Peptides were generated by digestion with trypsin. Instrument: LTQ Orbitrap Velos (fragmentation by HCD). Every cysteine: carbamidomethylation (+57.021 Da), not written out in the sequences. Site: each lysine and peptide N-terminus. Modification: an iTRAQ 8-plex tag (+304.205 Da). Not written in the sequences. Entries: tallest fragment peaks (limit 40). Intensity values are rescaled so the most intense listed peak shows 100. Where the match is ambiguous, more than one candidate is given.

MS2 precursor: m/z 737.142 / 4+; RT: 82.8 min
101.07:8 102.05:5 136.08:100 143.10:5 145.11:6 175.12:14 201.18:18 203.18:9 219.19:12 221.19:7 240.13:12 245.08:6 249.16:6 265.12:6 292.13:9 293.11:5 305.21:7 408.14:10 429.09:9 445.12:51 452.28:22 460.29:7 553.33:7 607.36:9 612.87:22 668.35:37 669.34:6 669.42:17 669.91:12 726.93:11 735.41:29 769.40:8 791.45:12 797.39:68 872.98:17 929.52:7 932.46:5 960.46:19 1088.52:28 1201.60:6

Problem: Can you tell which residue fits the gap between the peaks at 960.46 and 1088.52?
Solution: Difference 128.06, in line with glutamine (Q) (residue mass 128.06).

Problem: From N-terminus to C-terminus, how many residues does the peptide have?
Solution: 20 residues long.

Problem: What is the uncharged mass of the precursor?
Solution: The calculation (m/z − 1.00728) × 4 returns 2944.539 Da.

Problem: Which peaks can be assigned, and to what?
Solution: {"175.12": "y1", "460.29": "y4", "607.36": "y5", "735.41": "y7", "612.87": "y9++", "726.93": "y11++", "791.45": "y12++", "872.98": "y13++", "929.52": "y14++", "452.28": "b1", "553.33": "b2", "668.35": "b3", "797.39": "b4", "960.46": "b5", "1088.52": "b6", "1201.60": "b7", "769.40": "a4", "932.46": "a5", "245.08": "DE internal", "265.12": "EY-CO internal", "292.13": "YQ internal", "293.11": "EY internal", "408.14": "DEY internal", "101.07": "immonium Q", "102.05": "immonium E", "136.08": "immonium Y", "305.21": "cleaved tag", "669.34": "b3 isotope"}

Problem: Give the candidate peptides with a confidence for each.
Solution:
  FTDEYQLYEDIGKGAFSVVR (99%)